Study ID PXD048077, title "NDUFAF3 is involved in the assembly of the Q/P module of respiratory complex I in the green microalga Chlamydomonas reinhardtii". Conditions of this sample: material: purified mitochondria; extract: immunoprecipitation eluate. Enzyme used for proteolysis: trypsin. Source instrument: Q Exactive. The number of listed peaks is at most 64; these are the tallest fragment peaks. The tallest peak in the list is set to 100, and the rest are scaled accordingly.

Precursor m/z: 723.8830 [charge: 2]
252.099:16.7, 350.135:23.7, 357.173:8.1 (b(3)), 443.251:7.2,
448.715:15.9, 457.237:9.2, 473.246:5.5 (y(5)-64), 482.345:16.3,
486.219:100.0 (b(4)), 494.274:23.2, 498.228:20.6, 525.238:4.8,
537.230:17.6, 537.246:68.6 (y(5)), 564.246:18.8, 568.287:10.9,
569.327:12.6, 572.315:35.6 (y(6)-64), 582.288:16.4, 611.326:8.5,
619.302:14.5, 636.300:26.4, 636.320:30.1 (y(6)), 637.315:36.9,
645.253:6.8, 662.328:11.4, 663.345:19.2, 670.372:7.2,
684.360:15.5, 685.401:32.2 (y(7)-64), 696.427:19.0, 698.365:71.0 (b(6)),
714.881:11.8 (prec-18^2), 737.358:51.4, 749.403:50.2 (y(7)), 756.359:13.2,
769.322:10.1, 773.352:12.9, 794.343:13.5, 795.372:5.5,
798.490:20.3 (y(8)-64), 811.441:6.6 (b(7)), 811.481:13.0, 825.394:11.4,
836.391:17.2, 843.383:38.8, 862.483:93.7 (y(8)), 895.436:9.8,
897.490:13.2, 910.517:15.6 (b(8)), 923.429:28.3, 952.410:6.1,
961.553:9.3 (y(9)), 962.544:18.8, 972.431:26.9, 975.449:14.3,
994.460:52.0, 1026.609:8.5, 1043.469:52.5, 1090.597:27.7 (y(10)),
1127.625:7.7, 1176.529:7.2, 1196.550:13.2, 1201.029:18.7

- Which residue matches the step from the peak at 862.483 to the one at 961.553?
  The match is valine (V): gap 99.070, residue mass 99.068.

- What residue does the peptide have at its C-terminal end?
  Arginine, symbol R.

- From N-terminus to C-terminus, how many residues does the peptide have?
  Number of residues: 13.

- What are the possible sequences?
    DIQEVLLVGGM[Oxidation]TR - near certain, 99%
Probably mixed in: NLDHGVTGEAMAESFDAFEK/3 at m/z 723.33, with 737.36: b(7), 756.36: y(6), 923.43: b(9), 972.43: y(8), 994.46: b(10), 1043.47: y(9)